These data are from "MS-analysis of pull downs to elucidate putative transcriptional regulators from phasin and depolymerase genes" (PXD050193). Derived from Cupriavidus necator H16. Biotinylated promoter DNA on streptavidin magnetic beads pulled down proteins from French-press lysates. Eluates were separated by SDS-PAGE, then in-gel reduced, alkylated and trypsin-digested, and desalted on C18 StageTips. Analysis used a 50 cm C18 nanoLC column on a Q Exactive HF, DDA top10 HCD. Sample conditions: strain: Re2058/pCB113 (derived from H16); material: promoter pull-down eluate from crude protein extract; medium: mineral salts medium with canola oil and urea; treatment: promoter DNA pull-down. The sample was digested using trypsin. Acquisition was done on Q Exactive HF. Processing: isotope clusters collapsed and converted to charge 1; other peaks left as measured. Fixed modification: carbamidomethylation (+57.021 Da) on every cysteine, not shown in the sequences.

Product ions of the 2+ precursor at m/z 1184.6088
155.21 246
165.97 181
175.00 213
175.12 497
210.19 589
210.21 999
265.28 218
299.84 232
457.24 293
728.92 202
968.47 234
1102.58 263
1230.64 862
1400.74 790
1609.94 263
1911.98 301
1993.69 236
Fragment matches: [(175.12, "y(1)"), (457.24, "b(4)"), (968.47, "b(9)"), (1102.58, "y(11)"), (1230.64, "y(13)"), (1400.74, "y(15)"), (1911.98, "y(20)")]
Sequence: KDVNPDEAVAVGAAIQGSVLSGDR (tentative)